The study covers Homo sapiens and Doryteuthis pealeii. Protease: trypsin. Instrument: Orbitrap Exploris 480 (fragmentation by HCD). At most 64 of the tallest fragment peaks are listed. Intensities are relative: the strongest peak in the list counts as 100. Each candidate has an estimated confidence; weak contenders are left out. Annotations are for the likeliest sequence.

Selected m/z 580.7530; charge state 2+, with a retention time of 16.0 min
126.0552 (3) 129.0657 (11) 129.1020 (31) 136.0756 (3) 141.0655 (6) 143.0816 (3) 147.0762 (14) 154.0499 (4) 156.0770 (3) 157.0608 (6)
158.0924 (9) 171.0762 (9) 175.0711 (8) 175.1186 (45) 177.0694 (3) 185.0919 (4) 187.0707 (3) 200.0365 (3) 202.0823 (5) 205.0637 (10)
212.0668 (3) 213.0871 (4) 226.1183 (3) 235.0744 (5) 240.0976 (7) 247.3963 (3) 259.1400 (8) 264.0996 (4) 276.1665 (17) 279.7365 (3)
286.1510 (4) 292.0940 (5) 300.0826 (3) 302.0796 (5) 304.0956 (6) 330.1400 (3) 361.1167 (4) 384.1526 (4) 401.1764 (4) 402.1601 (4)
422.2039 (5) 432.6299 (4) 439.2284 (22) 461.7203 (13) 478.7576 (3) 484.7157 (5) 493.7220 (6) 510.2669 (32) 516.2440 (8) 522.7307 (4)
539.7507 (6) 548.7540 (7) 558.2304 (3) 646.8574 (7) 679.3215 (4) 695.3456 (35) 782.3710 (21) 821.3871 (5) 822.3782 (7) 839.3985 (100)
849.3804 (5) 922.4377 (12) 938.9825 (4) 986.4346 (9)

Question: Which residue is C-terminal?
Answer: Arginine [R].

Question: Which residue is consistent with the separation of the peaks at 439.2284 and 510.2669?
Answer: The gap comes to 71.0385. The residue that fits is alanine (A), residue mass 71.0371.

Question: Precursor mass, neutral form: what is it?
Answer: Evaluating 2 × (m/z − 1.00728) gives 1159.491 Da.

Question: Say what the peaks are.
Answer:
* 175.1186 = y1
* 276.1665 = y2
* 439.2284 = y3
* 510.2669 = y4
* 695.3456 = y6
* 782.3710 = y7
* 839.3985 = y8
* 986.4346 = y9
* 493.7220 = y9 2+
* 175.0711 = b2
* 158.0924 = y1-NH3
* 259.1400 = y2-NH3
* 422.2039 = y3-NH3
* 821.3871 = y8-H2O
* 822.3782 = y8-NH3
* 922.4377 = y9-CH4SO
* 461.7203 = y9-CH4SO 2+
* 484.7157 = y9-H2O 2+
* 157.0608 = b2-H2O
* 304.0956 = b3-H2O
* 361.1167 = b4-H2O
* 402.1601 = b5-CH4SO
* 147.0762 = a2
* 548.7540 = p-CH4SO 2+
* 143.0816 = AA internal
* 177.0694 = M[Oxidation]G-CO internal
* 202.0823 = SN internal
* 205.0637 = M[Oxidation]G internal
* 235.0744 = SM[Oxidation] internal
* 292.0940 = SM[Oxidation]G internal
* 330.1400 = GSNA internal
* 136.0756 = Imm-Y

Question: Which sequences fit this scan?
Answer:
* SSM[Oxidation]GSNAAYTR (prob. 99%)